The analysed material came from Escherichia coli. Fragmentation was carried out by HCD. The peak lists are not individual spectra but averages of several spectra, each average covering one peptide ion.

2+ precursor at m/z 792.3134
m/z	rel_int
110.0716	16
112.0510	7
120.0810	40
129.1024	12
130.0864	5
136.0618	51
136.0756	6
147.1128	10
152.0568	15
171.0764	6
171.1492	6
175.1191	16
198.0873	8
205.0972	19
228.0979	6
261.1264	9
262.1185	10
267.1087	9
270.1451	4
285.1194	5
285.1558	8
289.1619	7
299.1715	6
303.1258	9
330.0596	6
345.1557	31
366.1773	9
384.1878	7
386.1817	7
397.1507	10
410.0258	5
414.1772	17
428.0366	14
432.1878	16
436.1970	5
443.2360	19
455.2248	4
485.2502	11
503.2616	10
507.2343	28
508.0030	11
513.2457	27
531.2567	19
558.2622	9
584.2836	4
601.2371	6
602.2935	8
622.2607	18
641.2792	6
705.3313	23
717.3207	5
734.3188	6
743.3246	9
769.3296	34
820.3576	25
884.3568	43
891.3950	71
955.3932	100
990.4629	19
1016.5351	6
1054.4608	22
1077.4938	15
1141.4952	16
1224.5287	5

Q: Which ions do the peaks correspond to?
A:
175.1191 → y1
289.1619 → y2
436.1970 → y3
507.2343 → y4
622.2607 → y5
769.3296 → y6
884.3568 → y7
955.3932 → y8
1054.4608 → y9
1141.4952 → y10
205.0972 → b2
262.1185 → b3
443.2360 → y4-CH4SO
558.2622 → y5-CH4SO
705.3313 → y6-CH4SO
820.3576 → y7-CH4SO
891.3950 → y8-CH4SO
990.4629 → y9-CH4SO
1077.4938 → y10-CH4SO
1224.5287 → y11-H3PO4
641.2792 → y12-H3PO4^2
345.1557 → b4-H3PO4
432.1878 → b5-H3PO4
531.2567 → b6-H3PO4
602.2935 → b7-H3PO4
717.3207 → b8-H3PO4
743.3246 → precursor-H3PO4^2
120.0810 → F immonium

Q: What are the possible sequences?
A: FGGT[+79.9663]SVADFDAM[+15.9949]NR
P(correct): 95%
Other possibilities: -

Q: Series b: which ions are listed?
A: b2 and b3.

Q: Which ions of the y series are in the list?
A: y1, y2, y3, y4, y5, y6, y7, y8, y9 and y10.

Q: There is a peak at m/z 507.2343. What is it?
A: The ion at m/z 507.2343 is y4, corresponding to the last 4 residues (AMNR), charge 1+.